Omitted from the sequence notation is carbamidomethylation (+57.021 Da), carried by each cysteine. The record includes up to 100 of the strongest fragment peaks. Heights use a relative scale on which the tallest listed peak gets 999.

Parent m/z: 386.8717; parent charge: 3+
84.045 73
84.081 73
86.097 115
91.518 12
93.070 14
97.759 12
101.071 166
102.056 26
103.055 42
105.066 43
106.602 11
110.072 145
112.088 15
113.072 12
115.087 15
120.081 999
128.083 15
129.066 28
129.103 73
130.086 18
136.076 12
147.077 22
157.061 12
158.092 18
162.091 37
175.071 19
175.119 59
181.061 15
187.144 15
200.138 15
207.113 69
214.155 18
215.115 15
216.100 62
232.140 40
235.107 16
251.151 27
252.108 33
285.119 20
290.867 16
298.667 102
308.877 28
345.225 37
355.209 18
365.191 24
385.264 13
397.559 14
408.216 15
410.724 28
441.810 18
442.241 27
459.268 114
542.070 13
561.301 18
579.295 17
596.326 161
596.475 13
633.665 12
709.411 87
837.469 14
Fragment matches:
| m/z | ion |
|---|---|
| 175.119 | y1 |
| 232.140 | y2 |
| 345.225 | y3 |
| 459.268 | y4 |
| 596.326 | y5 |
| 298.667 | y5^2 |
| 709.411 | y6 |
| 355.209 | y6^2 |
| 837.469 | y7 |
| 235.107 | b2 |
| 158.092 | y1-17 |
| 215.115 | y2-17 |
| 442.241 | y4-17 |
| 579.295 | y5-17 |
| 410.724 | y7-17^2 |
| 207.113 | a2 |
| 147.077 | internal-SS-28 |
| 157.061 | internal-SS-18 |
| 175.071 | internal-SS |
| 216.100 | internal-SQ |
| 251.151 | internal-IH |
| 252.108 | internal-HN |
| 365.191 | internal-IHN |
| 84.045 | Q-17 immonium |
| 86.097 | L/I immonium |
| 101.071 | Q immonium |
| 110.072 | H immonium |
| 112.088 | R-17 immonium |
| 120.081 | F immonium |
Putative peptide: FSSQIHNLGR (prob. 0.99)
Molecular formula: C50H79N17O15; Share of listed intensity explained: 79%; Bonds covered: 8 of 9; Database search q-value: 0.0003; Observed mass: 1157.593 Da; Stretches of unproven order: F1-S2

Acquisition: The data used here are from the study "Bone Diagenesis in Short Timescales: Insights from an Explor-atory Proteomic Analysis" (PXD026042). The biological material was derived from Rattus rattus. Sample details: material: limb bone; extract: acid-insoluble guanidine hydrochloride extract. Proteins were cut into peptides with trypsin. Instrument | Q Exactive HF.